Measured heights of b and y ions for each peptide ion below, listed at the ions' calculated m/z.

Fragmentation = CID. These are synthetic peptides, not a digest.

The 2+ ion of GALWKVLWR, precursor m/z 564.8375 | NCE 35
-----
(1000.609) 3 = y7
(954.556) 8 = b8
(887.525) 39 = y6
(768.477) 15 = b7
(701.446) 100 = y5
(655.393) 21 = b6
(573.351) 87 = y4
(556.324) 13 = b5
(536.327) 10 = y8++
(500.808) 38 = y7++
(474.282) 47 = y3
(444.266) 46 = y6++
(428.229) 29 = b4
(384.742) 2 = b7++
(361.198) 26 = y2
(351.227) 3 = y5++
(242.150) 11 = b3
(175.119) 4 = y1
-----

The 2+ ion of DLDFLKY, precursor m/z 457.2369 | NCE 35
-----
(732.393) 39 = b6
(685.356) 100 = y5
(604.298) 43 = b5
(570.329) 26 = y4
(491.214) 10 = b4
(423.260) 16 = y3
(399.723) 2 = y6++
(366.700) 8 = b6++
(344.145) 24 = b3
(343.181) 1 = y5++
(310.176) 17 = y2
(229.118) 33 = b2
(182.081) 35 = y1
-----

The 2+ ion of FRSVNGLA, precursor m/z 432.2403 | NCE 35
-----
(774.426) 11 = b7
(716.405) 16 = y7
(661.342) 5 = b6
(604.320) 4 = b5
(560.304) 3 = y6
(490.277) 4 = b4
(387.716) 100 = b7++
(374.203) 40 = y4
(358.706) 8 = y7++
(304.177) 4 = b2
(302.664) 2 = b5++
(260.160) 1 = y3
(203.139) 2 = y2
-----

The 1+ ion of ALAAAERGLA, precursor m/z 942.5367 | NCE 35
-----
(871.500) 95 = y9
(853.489) 40 = b9
(758.416) 20 = y8
(740.405) 21 = b8
(687.378) 9 = y7
(683.383) 100 = b7
(616.341) 12 = y6
(545.304) 7 = y5
(527.282) 16 = b6
(416.262) 34 = y4
(398.240) 6 = b5
(327.203) 3 = b4
-----

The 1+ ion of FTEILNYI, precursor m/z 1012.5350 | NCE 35
-----
(881.440) 100 = b7
(865.467) 3 = y7
(764.419) 3 = y6
(718.377) 21 = b6
(635.376) 4 = y5
(604.334) 16 = b5
(522.292) 8 = y4
(491.250) 10 = b4
(378.166) 3 = b3
-----

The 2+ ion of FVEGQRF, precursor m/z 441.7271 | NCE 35
-----
(735.378) 3 = y6
(717.368) 8 = b6
(636.310) 100 = y5
(507.267) 23 = y4
(450.246) 2 = y3
(433.208) 15 = b4
(376.187) 9 = b3
(368.193) 3 = y6++
(359.188) 6 = b6++
(322.187) 2 = y2
(247.144) 36 = b2
(166.086) 8 = y1
-----

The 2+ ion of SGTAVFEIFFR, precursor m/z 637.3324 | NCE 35
-----
(1129.604) 1 = y9
(1099.546) 5 = b10
(1028.556) 8 = y8
(957.519) 26 = y7
(952.477) 14 = b9
(858.451) 100 = y6
(805.409) 18 = b8
(711.382) 25 = y5
(692.325) 8 = b7
(593.816) 9 = y10++
(582.340) 16 = y4
(565.306) 20 = y9++
(563.282) 14 = b6
(514.782) 5 = y8++
(479.263) 1 = y7++
(469.256) 31 = y3
(429.729) 2 = y6++
(416.214) 27 = b5
(322.187) 18 = y2
(317.146) 6 = b4
(246.108) 4 = b3
-----

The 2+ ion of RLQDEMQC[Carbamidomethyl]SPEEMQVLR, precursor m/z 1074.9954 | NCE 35
-----
(1992.882) 5 = y16
(1974.872) 10 = b16
(1879.798) 2 = y15
(1861.788) 4 = b15
(1762.719) 5 = b14
(1751.740) 7 = y14
(1636.713) 100 = y13
(1634.661) 5 = b13
(1507.670) 29 = y12
(1503.620) 29 = b12
(1376.630) 10 = y11
(1374.578) 29 = b11
(1248.571) 11 = y10
(1148.482) 24 = b9
(1088.541) 11 = y9
(1061.450) 10 = b8
(1001.508) 23 = y8
(940.403) 1 = y15++
(931.398) 2 = b15++
(904.456) 2 = y7
(901.420) 16 = b7
(881.863) 6 = b14++
(775.413) 30 = y6
(773.361) 9 = b6
(754.339) 1 = y12++
(752.314) 5 = b12++
(688.818) 1 = y11++
(687.792) 2 = b11++
(646.370) 33 = y5
(642.321) 16 = b5
(624.789) 1 = y10++
(574.745) 3 = b9++
(531.229) 1 = b8++
(515.330) 3 = y4
(513.278) 85 = b4
(501.258) 1 = y8++
(398.251) 7 = b3
(387.271) 1 = y3
-----

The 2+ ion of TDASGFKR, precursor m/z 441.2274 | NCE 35
-----
(780.400) 2 = y7
(707.336) 1 = b7
(665.373) 29 = y6
(594.336) 29 = y5
(579.241) 2 = b6
(507.304) 22 = y4
(450.282) 4 = y3
(432.173) 39 = b5
(390.704) 21 = y7++
(375.151) 3 = b4
(333.190) 100 = y6++
(303.214) 5 = y2
(297.672) 7 = y5++
(288.119) 7 = b3
(254.156) 3 = y4++
(217.082) 22 = b2
(175.119) 7 = y1
-----

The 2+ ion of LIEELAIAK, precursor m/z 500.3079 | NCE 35
-----
(886.524) 3 = y8
(853.503) 2 = b8
(782.466) 3 = b7
(773.440) 100 = y7
(669.382) 3 = b6
(644.398) 9 = y6
(598.345) 3 = b5
(515.355) 3 = y5
(485.261) 2 = b4
(443.766) 2 = y8++
(402.271) 5 = y4
(356.218) 3 = b3
(331.234) 4 = y3
(227.175) 23 = b2
(218.150) 3 = y2
-----

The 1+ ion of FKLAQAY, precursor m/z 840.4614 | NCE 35
-----
(693.393) 3 = y6
(659.388) 100 = b6
(588.350) 27 = b5
(565.298) 8 = y5
(460.292) 19 = b4
(452.214) 13 = y4
(389.255) 6 = b3
(381.177) 6 = y3
(276.171) 5 = b2
-----

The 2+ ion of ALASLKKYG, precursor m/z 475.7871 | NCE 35
-----
(766.446) 57 = y7
(712.472) 20 = b7
(695.409) 32 = y6
(608.377) 12 = y5
(584.377) 2 = b6
(495.293) 17 = y4
(456.282) 5 = b5
(440.269) 28 = y8++
(438.271) 19 = b8++
(383.727) 100 = y7++
(367.198) 19 = y3
(348.208) 12 = y6++
(343.198) 4 = b4
(304.692) 2 = y5++
(256.166) 7 = b3
(239.103) 16 = y2
(185.128) 24 = b2
-----

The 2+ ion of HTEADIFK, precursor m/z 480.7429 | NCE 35
-----
(823.420) 92 = y7
(814.373) 39 = b7
(722.372) 84 = y6
(667.305) 30 = b6
(593.329) 17 = y5
(554.221) 84 = b5
(522.292) 2 = y4
(439.194) 2 = b4
(412.213) 2 = y7++
(407.265) 100 = y3
(368.156) 5 = b3
(294.181) 25 = y2
(277.614) 2 = b5++
(261.650) 2 = y4++
(239.114) 33 = b2
(147.113) 13 = y1
-----

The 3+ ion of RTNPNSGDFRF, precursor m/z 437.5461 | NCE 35
-----
(728.336) 36 = y6
(641.304) 57 = y5
(584.283) 64 = y4
(583.295) 36 = b5
(573.276) 100 = b10++
(495.225) 14 = b9++
(470.220) 71 = y8++
(469.256) 79 = y3
(421.693) 29 = y7++
(372.199) 100 = b3
(364.178) 36 = b7++
(335.667) 71 = b6++
(322.187) 21 = y2
(321.156) 14 = y5++
(292.151) 36 = b5++
(235.132) 14 = y3++
(166.086) 57 = y1
-----